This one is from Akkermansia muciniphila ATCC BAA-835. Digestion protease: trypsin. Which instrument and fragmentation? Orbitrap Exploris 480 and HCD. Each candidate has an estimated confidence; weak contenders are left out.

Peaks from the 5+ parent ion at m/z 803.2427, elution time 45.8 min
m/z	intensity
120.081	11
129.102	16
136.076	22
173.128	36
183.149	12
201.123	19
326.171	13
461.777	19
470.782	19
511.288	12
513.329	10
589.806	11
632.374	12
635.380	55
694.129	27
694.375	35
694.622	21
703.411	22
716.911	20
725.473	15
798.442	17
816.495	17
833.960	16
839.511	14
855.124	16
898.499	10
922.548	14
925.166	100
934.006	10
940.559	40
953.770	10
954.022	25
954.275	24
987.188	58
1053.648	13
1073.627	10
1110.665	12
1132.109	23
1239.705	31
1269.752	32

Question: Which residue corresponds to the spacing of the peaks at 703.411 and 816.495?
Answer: The two peaks differ by 113.084; this matches leucine or isoleucine (L/I), residue mass 113.084.

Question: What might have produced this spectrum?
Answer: SLLGRVVNTLGEPIDGKGPIEAEAYYPVEKIASGIISR - secure, 99%

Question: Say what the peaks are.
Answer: imm. Y at 136.076 | a2 at 173.128 | b2 at 201.123 | internal PID at 326.171 | b9-H2O²⁺ at 461.777 | b9²⁺ at 470.782 | internal PIDGK at 511.288 | y6 at 632.374 | y12²⁺ at 635.380 | y7 at 703.411 | y13²⁺ at 716.911 | b7 at 725.473 | y14²⁺ at 798.442 | y8 at 816.495 | y15²⁺ at 833.960 | b8 at 839.511 | y24³⁺ at 855.124 | b9-H2O at 922.548 | y26³⁺ at 925.166 | y17²⁺ at 934.006 | b9 at 940.559 | y28³⁺ at 987.188 | b10 at 1053.648 | y10 at 1073.627 | b11 at 1110.665 | y21²⁺ at 1132.109 | b12 at 1239.705 | y12 at 1269.752

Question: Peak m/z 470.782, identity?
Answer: m/z 470.782 is labelled b9²⁺, which refers to the first 9 residues (SLLGRVVNT), charge 2+.

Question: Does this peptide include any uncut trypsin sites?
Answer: The enzyme failed to cut after R5, K17 and K30, giving a count of 3.

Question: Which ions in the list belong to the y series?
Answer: y6, y7, y8, y10, y12, y13, y14, y15, y17, y21, y24, y26 and y28.

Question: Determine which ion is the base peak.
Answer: m/z 925.166 is labelled y26³⁺, which refers to the last 26 residues (PIDGKGPIEAEAYYPVEKIASGIISR), charge 3+.